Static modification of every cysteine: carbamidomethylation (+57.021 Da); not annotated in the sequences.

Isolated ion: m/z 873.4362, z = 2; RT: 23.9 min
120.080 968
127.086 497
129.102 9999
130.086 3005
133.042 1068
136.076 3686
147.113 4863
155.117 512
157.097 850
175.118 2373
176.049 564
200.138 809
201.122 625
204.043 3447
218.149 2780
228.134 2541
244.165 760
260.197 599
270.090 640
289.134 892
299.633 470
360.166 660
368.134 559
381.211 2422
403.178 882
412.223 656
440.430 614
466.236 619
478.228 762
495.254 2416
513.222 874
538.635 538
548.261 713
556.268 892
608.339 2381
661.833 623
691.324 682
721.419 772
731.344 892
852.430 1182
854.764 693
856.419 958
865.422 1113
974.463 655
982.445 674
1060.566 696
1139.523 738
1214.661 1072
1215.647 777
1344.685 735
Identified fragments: y1 +K at 147.113 | y2 +A at 218.149 | y3 +Y at 381.211 | y4 +N at 495.254 | y5 +L at 608.339 | y6 +L at 721.419 | y10 at 1214.661 | b1 +(+43.01)-C at 204.043 | b3 +KA at 403.178 | b8²⁺ at 513.222 | y1-H2O at 129.102 | y1-NH3 at 130.086 | y2-H2O at 200.138 | y2-NH3 at 201.122 | y4-NH3 at 478.228 | y9-NH3 at 1060.566 | a1 at 176.049 | internal LN at 228.134 | internal KAEH at 466.236 | immonium C(cam) at 133.042 | immonium Y at 136.076
Best hit: (+43.01)-CKAEHDQLLLNYAK
Estimated confidence: 99%
Close rivals: none in contention
Elemental formula: C75H120N22O24S
Mass error: +0.7 ppm
Neutral mass: 1744.858 Da
Stretches of unproven order: K2-A3, H5-L8

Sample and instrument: The material is from Homo sapiens. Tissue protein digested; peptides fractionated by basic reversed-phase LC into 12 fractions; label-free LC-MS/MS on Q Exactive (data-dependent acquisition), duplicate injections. Sample conditions: material: lung tissue; clinical group: adjacent non-tumor lung; method: label-free LC-MS/MS, Q Exactive, basic reversed-phase fractionation; fraction: bRPLC fraction 01. The protease used was trypsin. Fragmented using HCD.